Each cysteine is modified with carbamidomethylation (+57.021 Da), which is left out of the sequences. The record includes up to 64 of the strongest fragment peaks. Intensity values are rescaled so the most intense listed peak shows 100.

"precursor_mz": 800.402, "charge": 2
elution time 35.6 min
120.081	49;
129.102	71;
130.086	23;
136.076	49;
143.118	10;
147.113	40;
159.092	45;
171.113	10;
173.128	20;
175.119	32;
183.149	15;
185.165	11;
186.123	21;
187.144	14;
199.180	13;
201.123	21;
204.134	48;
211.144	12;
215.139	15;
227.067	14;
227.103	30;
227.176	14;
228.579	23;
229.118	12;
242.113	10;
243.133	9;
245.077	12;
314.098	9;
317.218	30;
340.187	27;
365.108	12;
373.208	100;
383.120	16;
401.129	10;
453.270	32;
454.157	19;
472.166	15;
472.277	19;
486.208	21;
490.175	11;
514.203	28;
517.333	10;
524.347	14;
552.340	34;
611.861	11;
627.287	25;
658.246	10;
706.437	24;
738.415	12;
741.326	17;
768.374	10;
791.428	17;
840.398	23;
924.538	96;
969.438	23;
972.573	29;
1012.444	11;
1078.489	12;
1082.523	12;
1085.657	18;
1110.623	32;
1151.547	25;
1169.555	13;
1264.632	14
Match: EDSSAWPELLVPEK - 90%
Chemical formula: C72H110N16O25
Monoisotopic mass: 1598.7828 Da
Share of listed intensity explained: 41%
Cleavages seen: 6 of 13
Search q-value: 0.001
Neutral mass: 1598.789 Da
Peaks accounted for: 129.102 y1-H2O; 130.086 y1-NH3; 147.113 y1; 159.092 imm(W); 227.067 b2-H2O; 245.077 b2; 314.098 b3-H2O; 340.187 int(PEL); 373.208 y3; 401.129 b4-H2O; 453.270 int(PELL); 472.166 b5-H2O; 472.277 y4; 490.175 b5; 552.340 int(PELLV); 658.246 b6-H2O; 924.538 y8; 1110.623 y9

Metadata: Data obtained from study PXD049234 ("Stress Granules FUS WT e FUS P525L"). This sample is of Homo sapiens origin. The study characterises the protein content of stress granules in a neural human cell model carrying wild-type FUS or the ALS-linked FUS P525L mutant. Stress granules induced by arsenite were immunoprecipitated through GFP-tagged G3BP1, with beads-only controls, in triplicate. Conditions of this sample: material: stress granule immunoprecipitate; genotype: FUS P525L; treatment: anti-GFP pull-down (GFP-G3BP1); stress: sodium arsenite 0.5 mM. The digesting enzyme was trypsin. The instrument was Orbitrap Exploris 480, and the fragmentation method was HCD.